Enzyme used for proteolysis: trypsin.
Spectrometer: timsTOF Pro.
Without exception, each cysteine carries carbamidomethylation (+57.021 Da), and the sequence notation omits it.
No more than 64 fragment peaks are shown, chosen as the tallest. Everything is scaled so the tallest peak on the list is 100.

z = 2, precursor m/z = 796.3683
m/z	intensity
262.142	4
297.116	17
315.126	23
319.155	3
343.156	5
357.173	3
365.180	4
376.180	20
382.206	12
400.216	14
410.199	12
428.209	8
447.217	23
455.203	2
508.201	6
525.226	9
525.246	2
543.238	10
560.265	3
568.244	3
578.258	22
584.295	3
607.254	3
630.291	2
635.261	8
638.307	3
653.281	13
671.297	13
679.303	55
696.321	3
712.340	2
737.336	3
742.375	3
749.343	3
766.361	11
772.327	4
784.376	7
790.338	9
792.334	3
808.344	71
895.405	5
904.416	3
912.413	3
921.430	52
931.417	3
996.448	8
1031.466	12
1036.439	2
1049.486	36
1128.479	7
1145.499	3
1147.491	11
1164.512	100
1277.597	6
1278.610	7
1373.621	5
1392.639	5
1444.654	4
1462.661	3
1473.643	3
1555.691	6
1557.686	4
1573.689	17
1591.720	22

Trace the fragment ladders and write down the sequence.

Precursor m/z 796.3683, charge 2+, neutral mass 1590.722 Da.

y series, C-terminal residue first, counted from water plus a proton (19.018):
y2 262.142: +243.124 = maybe D + K, or R + S; order not shown
y3 319.155: +57.013 = G
y4 376.180: +57.025 = G
y5 447.217: +71.037 = A
y6 578.258: +131.041 = M
y7 679.303: +101.045 = T
y8 808.344: +129.041 = E
y9 921.430: +113.086 = L/I
y10 1049.486: +128.056 = Q
y11 1164.512: +115.026 = D
y12 1277.597: +113.085 = L/I
y14 1462.661: +185.064 = maybe A + N, or G + Q; order not shown
Last y ion to MH+: 129.07 = E

With a proton (1.007) as the starting point, the b ladder from the N-terminus reads:
b 315.126: +314.119 = maybe Q + W; order not shown
b 428.209: +113.083 = L/I
b 543.238: +115.029 = D
b 671.297: +128.059 = Q
b 784.376: +113.079 = L/I
b 1145.499: +361.123 = unidentified residues

Combined: E[185.064 Da]LDQLETMAGG[243.124 Da]. These steps give only the mass of each gap. Leu and Ile weigh the same, so both are written L.

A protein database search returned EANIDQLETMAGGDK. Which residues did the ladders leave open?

185.064: AN, 185.080 by calculation
243.124: DK, 243.122 by calculation
Calculated mass 1590.720 Da; observed 1590.722 Da.

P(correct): 99%
Peak labels: 262.142 -> y2+; 319.155 -> y3+; 376.180 -> y4+; 447.217 -> y5+; 578.258 -> y6+; 679.303 -> y7+; 808.344 -> y8+; 921.430 -> y9+; 1049.486 -> y10+; 525.246 -> y10++; 1164.512 -> y11+; 1277.597 -> y12+; 696.321 -> y13++; 1462.661 -> y14+; 315.126 -> b3+; 428.209 -> b4+; 543.238 -> b5+; 671.297 -> b6+; 784.376 -> b7+; 1145.499 -> b10+; 790.338 -> y8-H2O+; 1031.466 -> y10-H2O+; 1147.491 -> y11-NH3+; 630.291 -> y12-H2O++; 1373.621 -> y13-H2O+; 1444.654 -> y14-H2O+; 297.116 -> b3-H2O+; 410.199 -> b4-H2O+; 525.226 -> b5-H2O+; 653.281 -> b6-H2O+; 766.361 -> b7-H2O+; 895.405 -> b8-H2O+; 996.448 -> b9-H2O+; 1128.479 -> b10-NH3+; 400.216 -> a4+; 1591.720 -> parent+; 343.156 -> int(NID); 357.173 -> int(IDQ); 1278.610 -> y12+ isotope